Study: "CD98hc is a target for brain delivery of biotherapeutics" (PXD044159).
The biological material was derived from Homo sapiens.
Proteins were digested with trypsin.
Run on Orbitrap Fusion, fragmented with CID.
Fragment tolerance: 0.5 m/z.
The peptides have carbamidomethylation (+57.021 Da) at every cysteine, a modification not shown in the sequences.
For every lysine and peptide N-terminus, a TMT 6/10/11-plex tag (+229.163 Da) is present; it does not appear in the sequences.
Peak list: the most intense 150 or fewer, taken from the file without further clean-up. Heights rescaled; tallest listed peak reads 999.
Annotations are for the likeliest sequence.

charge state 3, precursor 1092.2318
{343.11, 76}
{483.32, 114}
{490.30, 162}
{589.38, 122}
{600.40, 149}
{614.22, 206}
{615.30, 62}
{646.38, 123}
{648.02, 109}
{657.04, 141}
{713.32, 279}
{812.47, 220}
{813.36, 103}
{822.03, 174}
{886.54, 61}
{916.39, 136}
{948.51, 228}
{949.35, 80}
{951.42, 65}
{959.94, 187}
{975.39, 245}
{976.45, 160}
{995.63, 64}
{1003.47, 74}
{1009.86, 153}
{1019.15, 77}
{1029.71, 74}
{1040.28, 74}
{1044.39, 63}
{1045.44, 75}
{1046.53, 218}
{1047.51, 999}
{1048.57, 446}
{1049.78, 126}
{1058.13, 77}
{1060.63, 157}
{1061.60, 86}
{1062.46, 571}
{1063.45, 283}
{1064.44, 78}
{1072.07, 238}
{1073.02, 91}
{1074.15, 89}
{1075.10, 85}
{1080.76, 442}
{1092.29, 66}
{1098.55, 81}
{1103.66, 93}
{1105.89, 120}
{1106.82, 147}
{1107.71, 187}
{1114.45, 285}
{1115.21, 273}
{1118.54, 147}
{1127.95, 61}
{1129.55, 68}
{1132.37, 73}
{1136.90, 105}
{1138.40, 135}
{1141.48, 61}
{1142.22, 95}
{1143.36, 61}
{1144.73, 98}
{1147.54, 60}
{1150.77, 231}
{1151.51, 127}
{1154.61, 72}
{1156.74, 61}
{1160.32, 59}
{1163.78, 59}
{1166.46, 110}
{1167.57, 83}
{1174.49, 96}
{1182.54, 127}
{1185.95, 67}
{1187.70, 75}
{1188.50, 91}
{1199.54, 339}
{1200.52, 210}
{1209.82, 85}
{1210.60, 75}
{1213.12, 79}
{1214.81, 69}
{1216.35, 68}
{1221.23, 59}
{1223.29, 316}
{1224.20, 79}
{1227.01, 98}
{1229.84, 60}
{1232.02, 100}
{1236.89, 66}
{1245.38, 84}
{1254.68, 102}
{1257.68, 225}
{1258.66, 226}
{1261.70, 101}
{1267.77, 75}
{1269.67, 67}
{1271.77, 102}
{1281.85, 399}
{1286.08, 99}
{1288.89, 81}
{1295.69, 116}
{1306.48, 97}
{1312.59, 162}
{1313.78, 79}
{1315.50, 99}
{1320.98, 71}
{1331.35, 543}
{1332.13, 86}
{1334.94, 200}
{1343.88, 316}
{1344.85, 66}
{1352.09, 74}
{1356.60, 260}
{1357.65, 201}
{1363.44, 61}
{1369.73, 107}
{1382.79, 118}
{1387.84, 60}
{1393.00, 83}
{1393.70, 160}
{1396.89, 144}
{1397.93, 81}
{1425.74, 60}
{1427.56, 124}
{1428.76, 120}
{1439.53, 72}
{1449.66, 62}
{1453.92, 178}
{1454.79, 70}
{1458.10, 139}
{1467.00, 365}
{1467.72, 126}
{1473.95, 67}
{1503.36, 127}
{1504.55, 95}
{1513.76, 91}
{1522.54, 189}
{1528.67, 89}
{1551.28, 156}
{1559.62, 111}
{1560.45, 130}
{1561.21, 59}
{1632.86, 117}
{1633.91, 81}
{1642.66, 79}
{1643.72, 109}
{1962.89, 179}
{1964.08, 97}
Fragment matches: {"483.32": "y4", "614.22": "y5", "713.32": "y6", "812.47": "y7", "975.39": "y8", "1062.46": "y9", "1199.54": "y10", "600.40": "y10++", "1312.59": "y11", "1427.56": "y12", "1528.67": "y13", "1642.66": "y14", "822.03": "y14++", "886.54": "y15++", "959.94": "y16++", "1114.45": "y19++", "1271.77": "y22++", "1343.88": "y24++", "1467.00": "y26++", "343.11": "b1", "490.30": "b2", "589.38": "b3", "646.38": "b4", "948.51": "b7", "1047.51": "b8", "1144.73": "b9", "1257.68": "b10", "1632.86": "b13", "1962.89": "b16", "1150.77": "b19++", "1232.02": "b20++", "1281.85": "b21++", "1331.35": "b22++", "1396.89": "b23++", "1453.92": "b24++", "1522.54": "b25++", "1551.28": "b26++", "1044.39": "y9-H2O", "1045.44": "y9-NH3", "1182.54": "y10-NH3", "1223.29": "b20-H2O++", "1387.84": "b23-H2O++", "615.30": "y5 isotope", "813.36": "y7 isotope", "949.35": "b7 isotope", "976.45": "y8 isotope", "1048.57": "b8 isotope", "1063.45": "y9 isotope", "1200.52": "y10 isotope", "1313.78": "y11 isotope", "1633.91": "b13 isotope", "1964.08": "b16 isotope"}
Top candidate: IFVGSSQVPIVFENTDLHSYVVMNHGR (very strong, 99%)
Mods: only the fixed ones
Chemical formula: C145[13C]4H229N38[15N]O42S
Precursor mass error: -2.2 ppm
Share of listed intensity explained: 51%
Bonds covered: 25 of 26
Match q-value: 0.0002
From protein: Nidogen-1 (NID1, P14543)
Location: 442-468
Order not shown by the fragments: S6-Q7